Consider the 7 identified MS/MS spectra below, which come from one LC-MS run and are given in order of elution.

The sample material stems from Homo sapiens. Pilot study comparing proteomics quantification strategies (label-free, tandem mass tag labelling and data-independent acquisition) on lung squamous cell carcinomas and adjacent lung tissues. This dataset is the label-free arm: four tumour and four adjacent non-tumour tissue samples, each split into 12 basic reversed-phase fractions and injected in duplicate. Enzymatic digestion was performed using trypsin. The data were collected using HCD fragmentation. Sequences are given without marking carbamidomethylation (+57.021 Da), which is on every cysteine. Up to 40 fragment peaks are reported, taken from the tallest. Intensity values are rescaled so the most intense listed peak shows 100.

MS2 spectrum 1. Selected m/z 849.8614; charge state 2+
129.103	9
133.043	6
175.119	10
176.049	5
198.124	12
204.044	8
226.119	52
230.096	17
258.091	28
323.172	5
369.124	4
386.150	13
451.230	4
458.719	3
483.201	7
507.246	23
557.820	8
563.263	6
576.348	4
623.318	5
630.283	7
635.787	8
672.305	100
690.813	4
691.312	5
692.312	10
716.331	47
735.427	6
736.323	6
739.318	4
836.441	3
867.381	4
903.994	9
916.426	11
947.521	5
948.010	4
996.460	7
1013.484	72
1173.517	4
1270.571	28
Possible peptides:
1. (+43.01)-CPQPCPPQQCQQK | 99%
Precursor mass error: +0.6 ppm | Measured neutral mass: 1697.708 Da
Annotation:
- y1-H2O, 129.10
- immonium C(cam), 133.04
- a1, 176.05
- b1, 204.04
- PQP internal, 323.17
- QPC internal, 386.15
- PPQQ internal, 451.23
- y7^2, 458.72
- PQPC internal, 483.20
- y8^2, 507.25
- y4, 563.26
- y10^2, 635.79
- PPQQCQ internal, 739.32
- y7, 916.43
- y8-NH3, 996.46
- y8, 1013.48
- y9, 1173.52
- y10, 1270.57

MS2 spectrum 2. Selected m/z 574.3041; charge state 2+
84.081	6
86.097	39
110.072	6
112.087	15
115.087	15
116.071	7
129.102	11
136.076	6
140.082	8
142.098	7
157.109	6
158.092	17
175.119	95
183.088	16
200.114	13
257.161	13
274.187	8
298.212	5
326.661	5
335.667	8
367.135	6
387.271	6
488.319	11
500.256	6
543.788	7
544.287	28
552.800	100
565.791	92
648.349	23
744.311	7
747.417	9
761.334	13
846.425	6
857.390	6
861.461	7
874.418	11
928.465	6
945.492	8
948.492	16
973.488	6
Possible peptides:
1. (+43.01)-RSNVCTLVR | 99%
Precursor mass error: +0.8 ppm | Source protein: Neutrophil elastase (ELANE, P08246) | Protein's organism: Homo sapiens | Measured neutral mass: 1146.594 Da
Annotation:
- immonium L/I, 86.10
- immonium R-NH3, 112.09
- y1-H2O, 157.11
- y1-NH3, 158.09
- y1, 175.12
- b1, 200.11
- y2-NH3, 257.16
- y2, 274.19
- y3, 387.27
- y4, 488.32
- b4, 500.26
- p-NH3^2, 565.79
- y5, 648.35
- b6-NH3, 744.31
- y6, 747.42
- b6, 761.33
- a7, 846.43
- b7-NH3, 857.39
- y7, 861.46
- b7, 874.42
- a8, 945.49
- y8, 948.49
- b8, 973.49

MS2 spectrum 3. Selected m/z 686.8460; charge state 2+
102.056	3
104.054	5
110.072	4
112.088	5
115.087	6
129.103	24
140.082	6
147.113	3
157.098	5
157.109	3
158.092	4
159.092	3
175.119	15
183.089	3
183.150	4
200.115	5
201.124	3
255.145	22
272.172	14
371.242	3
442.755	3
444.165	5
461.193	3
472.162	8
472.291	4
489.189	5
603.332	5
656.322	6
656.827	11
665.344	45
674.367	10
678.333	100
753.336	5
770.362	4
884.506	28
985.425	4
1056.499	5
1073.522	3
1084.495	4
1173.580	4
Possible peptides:
1. (+43.01)-RCEPIAMTVPR | 99%
Precursor mass error: +1.7 ppm | Source protein: Coronin-1A (CORO1A, P31146) | Protein's organism: Homo sapiens | Measured neutral mass: 1371.677 Da
Annotation:
- immonium E, 102.06
- immonium M, 104.05
- immonium R-NH3, 112.09
- y1-H2O, 157.11
- y1-NH3, 158.09
- y1, 175.12
- b1, 200.12
- TV internal, 201.12
- y2-NH3, 255.15
- y2, 272.17
- y3, 371.24
- y8^2, 442.76
- a3, 461.19
- b3-NH3, 472.16
- y4, 472.29
- b3, 489.19
- y5, 603.33
- y6, 674.37
- p-NH3^2, 678.33
- b6-NH3, 753.34
- b6, 770.36
- y8, 884.51
- b8-NH3, 985.43
- b9-NH3, 1084.50
- y10, 1173.58

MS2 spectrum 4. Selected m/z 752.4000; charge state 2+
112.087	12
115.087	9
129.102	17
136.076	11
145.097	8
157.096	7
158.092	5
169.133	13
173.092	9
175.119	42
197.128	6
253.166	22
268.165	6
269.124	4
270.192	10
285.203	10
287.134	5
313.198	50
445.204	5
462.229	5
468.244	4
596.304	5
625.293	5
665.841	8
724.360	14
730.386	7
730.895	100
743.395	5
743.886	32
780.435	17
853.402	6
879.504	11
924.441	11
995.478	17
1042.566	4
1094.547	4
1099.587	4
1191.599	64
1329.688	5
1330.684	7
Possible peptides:
1. (+43.01)-LRPVAAEVYGTER | 99%
Precursor mass error: +0.9 ppm | Source protein: Lactotransferrin (LTF, P02788) | Protein's organism: Homo sapiens | Measured neutral mass: 1502.785 Da
Annotation:
- immonium R-NH3, 112.09
- a1, 129.10
- immonium Y, 136.08
- b1, 157.10
- y1-NH3, 158.09
- PV-CO internal, 169.13
- y1, 175.12
- PV internal, 197.13
- PVA internal, 268.17
- a2, 285.20
- y2-NH3, 287.13
- b2, 313.20
- y4-NH3, 445.20
- y4, 462.23
- PVAAE internal, 468.24
- y11^2, 596.30
- y5, 625.29
- y12-NH3^2, 665.84
- y6, 724.36
- p-H2O^2, 743.40
- p-NH3^2, 743.89
- b7, 780.44
- y7, 853.40
- b8, 879.50
- y8, 924.44
- y9, 995.48
- b9, 1042.57
- y10, 1094.55
- b10, 1099.59
- y11, 1191.60
- b12, 1329.69
- y12-NH3, 1330.68

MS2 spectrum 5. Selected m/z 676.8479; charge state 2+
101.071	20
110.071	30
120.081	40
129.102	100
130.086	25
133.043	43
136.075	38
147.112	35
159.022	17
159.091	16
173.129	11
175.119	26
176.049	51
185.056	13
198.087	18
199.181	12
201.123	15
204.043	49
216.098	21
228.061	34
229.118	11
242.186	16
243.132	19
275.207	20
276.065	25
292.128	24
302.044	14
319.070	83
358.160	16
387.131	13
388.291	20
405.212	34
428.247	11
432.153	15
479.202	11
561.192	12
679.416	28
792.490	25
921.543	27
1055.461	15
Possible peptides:
1. (+43.01)-CDLEIYQLKK | 99%
Precursor mass error: +0.5 ppm | Source protein: Periplakin (PPL, O60437) | Protein's organism: Homo sapiens | Measured neutral mass: 1351.681 Da
Annotation:
- immonium Q, 101.07
- y1-H2O, 129.10
- y1-NH3, 130.09
- immonium C(cam), 133.04
- immonium Y, 136.08
- y1, 147.11
- a1, 176.05
- DL-CO internal, 201.12
- b1, 204.04
- DL internal, 229.12
- LK internal, 242.19
- LE internal, 243.13
- y2, 275.21
- YQ internal, 292.13
- b2, 319.07
- DLE internal, 358.16
- y3, 388.29
- IYQ internal, 405.21
- b3, 432.15
- b4, 561.19
- y5, 679.42
- y6, 792.49
- y7, 921.54

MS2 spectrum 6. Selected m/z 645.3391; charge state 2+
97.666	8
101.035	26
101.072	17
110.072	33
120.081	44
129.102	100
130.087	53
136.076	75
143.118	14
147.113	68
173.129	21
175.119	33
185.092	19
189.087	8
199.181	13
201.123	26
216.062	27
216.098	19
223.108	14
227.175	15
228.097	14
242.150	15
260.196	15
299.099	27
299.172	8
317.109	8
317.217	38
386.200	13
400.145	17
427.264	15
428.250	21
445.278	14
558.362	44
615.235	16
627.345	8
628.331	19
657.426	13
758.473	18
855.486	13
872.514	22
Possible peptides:
1. (+43.01)-GDTTNTVLQGLK | 99%
Precursor mass error: +1.0 ppm | Source protein: Collagen alpha-1(XII) chain (COL12A1, Q99715) | Protein's organism: Homo sapiens | Measured neutral mass: 1288.664 Da
Annotation:
- b1, 101.04
- immonium Q, 101.07
- y1-H2O, 129.10
- y1-NH3, 130.09
- y1, 147.11
- TV-CO internal, 173.13
- TV internal, 201.12
- b2, 216.06
- TN internal, 216.10
- LQ internal, 242.15
- y2, 260.20
- b3-H2O, 299.10
- LQG internal, 299.17
- b3, 317.11
- y3, 317.22
- b4-H2O, 400.15
- y4-H2O, 427.26
- y4-NH3, 428.25
- y4, 445.28
- y5, 558.36
- b6-H2O, 615.24
- y6, 657.43
- y7, 758.47
- y8-NH3, 855.49
- y8, 872.51

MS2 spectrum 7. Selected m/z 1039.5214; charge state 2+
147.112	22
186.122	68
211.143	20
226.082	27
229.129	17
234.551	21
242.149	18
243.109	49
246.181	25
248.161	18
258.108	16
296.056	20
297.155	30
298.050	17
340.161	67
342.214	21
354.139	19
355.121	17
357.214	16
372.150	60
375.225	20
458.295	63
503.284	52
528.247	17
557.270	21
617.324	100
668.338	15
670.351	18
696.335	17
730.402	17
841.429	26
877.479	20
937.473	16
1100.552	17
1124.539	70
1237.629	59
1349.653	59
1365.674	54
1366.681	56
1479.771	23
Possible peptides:
1. (+43.01)-GKENQLQLSCFINQEVK | 99%
Precursor mass error: +1.0 ppm | Source protein: Ubiquitin carboxyl-terminal hydrolase 14 (USP14, P54578) | Protein's organism: Homo sapiens | Measured neutral mass: 2077.028 Da
Annotation:
- y1, 147.11
- b2, 229.13
- QL internal, 242.15
- NQ internal, 243.11
- y2, 246.18
- QE internal, 258.11
- b3-H2O, 340.16
- ENQ-H2O internal, 354.14
- y3-H2O, 357.21
- ENQ internal, 372.15
- y3, 375.23
- y4, 503.28
- y5, 617.32
- b6-NH3, 696.34
- y6, 730.40
- b7, 841.43
- y7, 877.48
- b8-NH3, 937.47
- y9, 1124.54
- y10, 1237.63
- y11, 1365.67
- y11 13C, 1366.68